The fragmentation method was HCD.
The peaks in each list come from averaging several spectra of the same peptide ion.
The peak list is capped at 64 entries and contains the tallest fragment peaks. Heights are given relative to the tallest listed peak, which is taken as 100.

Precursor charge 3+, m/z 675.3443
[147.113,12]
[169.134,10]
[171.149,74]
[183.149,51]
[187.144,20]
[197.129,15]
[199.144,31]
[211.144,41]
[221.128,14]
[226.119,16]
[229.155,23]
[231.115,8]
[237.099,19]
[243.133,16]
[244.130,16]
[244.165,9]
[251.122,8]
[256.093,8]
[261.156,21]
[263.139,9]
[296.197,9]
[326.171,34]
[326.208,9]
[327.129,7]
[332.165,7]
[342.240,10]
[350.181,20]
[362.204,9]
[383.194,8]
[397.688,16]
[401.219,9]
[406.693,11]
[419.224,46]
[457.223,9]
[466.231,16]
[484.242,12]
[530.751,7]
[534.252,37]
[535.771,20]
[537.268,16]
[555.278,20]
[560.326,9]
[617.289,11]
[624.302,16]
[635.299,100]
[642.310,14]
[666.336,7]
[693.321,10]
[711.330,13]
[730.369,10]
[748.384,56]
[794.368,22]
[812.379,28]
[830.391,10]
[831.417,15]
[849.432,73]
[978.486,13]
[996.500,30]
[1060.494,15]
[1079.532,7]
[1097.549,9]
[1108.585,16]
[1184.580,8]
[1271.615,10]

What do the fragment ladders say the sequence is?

Since the precursor at m/z 675.3443 has charge 3+, its neutral mass is 2023.011 Da.

From the C-terminus, the y series, with water plus one proton (19.018) as its origin:
y1 147.113: +128.095 = K
y2 261.156: +114.043 = N
y3 362.204: +101.048 = T
y4 419.224: +57.020 = G
y5 534.252: +115.028 = D
y6 635.299: +101.047 = T
y7 748.384: +113.085 = L/I
y8 849.432: +101.048 = T
y9 996.500: +147.068 = F
y10 1097.549: +101.049 = T
y11 1184.580: +87.031 = S
y12 1271.615: +87.035 = S
Difference between MH+ and the last y ion: 752.40 = a gap, not read here

b series (read from the N-terminus; start 1.007, a proton):
b2 199.144: +198.137 = a gap consistent with V + V
b3 296.197: +97.053 = P

Between the cleavages of b 296.197 and y 1271.615, by the precursor mass: 457.21 = a gap, not read here

Partial sequence: {198.137}P{457.21}SSTFTLTDGTNK. L = Leu or Ile.

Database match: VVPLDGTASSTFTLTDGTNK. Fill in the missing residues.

Gap 198.137 -> VV (198.137)
Gap 457.21 -> LDGTA (457.217)
Its calculated mass is 2023.011 Da, and the precursor gives 2023.011.

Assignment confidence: 99%
Explained peaks:
m/z 147.113: y1
m/z 169.134: VP-28 internal
m/z 171.149: a2
m/z 183.149: PL-28 internal
m/z 197.129: VP internal
m/z 199.144: b2
m/z 211.144: PL internal
m/z 244.130: y2-17
m/z 261.156: y2
m/z 296.197: b3
m/z 326.171: PLD internal
m/z 362.204: y3
m/z 383.194: PLDG internal
m/z 401.219: y4-18
m/z 419.224: y4
m/z 484.242: PLDGT internal
m/z 534.252: y5
m/z 555.278: PLDGTA internal
m/z 617.289: y6-18
m/z 635.299: y6
m/z 730.369: y7-18
m/z 748.384: y7
m/z 831.417: y8-18
m/z 849.432: y8
m/z 978.486: y9-18
m/z 996.500: y9
m/z 1079.532: y10-18
m/z 1097.549: y10
m/z 1184.580: y11
m/z 1271.615: y12